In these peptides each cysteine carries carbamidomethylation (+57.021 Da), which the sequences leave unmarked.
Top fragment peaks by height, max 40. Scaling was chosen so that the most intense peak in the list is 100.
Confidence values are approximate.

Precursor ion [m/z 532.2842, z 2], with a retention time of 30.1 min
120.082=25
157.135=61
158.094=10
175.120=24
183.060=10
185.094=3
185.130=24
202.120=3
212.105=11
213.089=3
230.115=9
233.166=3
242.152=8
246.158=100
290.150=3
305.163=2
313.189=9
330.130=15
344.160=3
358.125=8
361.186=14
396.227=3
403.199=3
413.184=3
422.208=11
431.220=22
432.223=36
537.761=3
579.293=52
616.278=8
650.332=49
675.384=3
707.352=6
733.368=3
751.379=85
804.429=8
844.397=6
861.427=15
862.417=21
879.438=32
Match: ALQTAFADAR, very high, 99%
Modified residues: none
Elemental formula: C46H74N14O15
Monoisotopic mass: 1062.5458 Da
Error: +7.6 ppm
Intensity explained: 87%
Bond coverage: 8 of 9
From protein: Perilipin-5 (PLIN5, Q00G26)
Position in protein: 325-334
Neutral mass: 1062.554 Da
Residues whose order the peaks leave open: A1-L2
Peak assignments:
- 246.16: y2
- 751.38: y7
- 157.14: a2
- 579.29: y5
- 650.33: y6
- 432.22: y4
- 879.44: y8
- 120.08: immonium F
- 175.12: y1
- 185.13: b2
- 431.22: y8-H2O++
- 862.42: y8-NH3
- 861.43: y8-H2O
- 361.19: y3
- 212.11: internal QT-H2O
- 158.09: y1-NH3
- 230.12: internal QT
- 313.19: b3
- 242.15: internal LQ
- 290.15: y5++
- 344.16: y3-NH3
- 396.23: b4-H2O
- 733.37: y7-H2O
- 202.12: internal QT-CO

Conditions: The sample material stems from Homo sapiens. Dissociation method: HCD.